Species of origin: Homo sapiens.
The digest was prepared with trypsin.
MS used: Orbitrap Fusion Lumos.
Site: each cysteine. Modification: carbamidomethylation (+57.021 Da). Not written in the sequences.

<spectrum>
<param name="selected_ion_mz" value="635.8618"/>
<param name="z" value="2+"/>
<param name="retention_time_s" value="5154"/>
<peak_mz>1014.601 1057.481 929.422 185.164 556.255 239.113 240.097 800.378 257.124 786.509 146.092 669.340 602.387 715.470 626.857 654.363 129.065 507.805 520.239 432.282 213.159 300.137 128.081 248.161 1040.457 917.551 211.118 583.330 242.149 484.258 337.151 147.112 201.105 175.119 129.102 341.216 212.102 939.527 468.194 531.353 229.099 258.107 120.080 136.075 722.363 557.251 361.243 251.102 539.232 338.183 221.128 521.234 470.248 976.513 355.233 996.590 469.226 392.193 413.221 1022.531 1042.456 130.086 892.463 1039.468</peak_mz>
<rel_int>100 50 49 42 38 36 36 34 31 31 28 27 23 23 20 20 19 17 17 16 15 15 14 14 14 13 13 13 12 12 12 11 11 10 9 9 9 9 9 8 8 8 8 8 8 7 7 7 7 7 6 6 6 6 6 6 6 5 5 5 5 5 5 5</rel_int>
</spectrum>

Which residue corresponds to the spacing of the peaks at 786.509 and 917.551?
The step is 131.042; methionine (M) has residue mass 131.040 and matches it.

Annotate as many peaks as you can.
ion	m/z
y1-H2O	129.102
y1-NH3	130.086
y1	147.112
int PM-CO	201.105
int PM	229.099
b2-H2O	239.113
b2-NH3	240.097
int AVA	242.149
y2	248.161
b2	257.124
int PMA	300.137
b3-NH3	337.151
int ALAV	355.233
y3	361.243
int PMAL	413.221
y4	432.282
b4-NH3	468.194
int PMALA	484.258
y10++	507.805
y5	531.353
b5-NH3	539.232
b5	556.255
int PMALAV	583.330
y6	602.387
parent-H2O++	626.857
b6	669.340
y7	715.470
b7-H2O	722.363
y8	786.509
b9-H2O	892.463
y9	917.551
y10-H2O	996.590
y10	1014.601

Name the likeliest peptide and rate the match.
QQPMALAVALTK
Estimated confidence: 99%
Likely also present: VLQEMLSMYR (2+, m/z 635.32): y1 175.119, b2 213.159, y2 338.183, b3 341.216, y3 469.226, y6 800.378, y7 929.422, y8 1057.481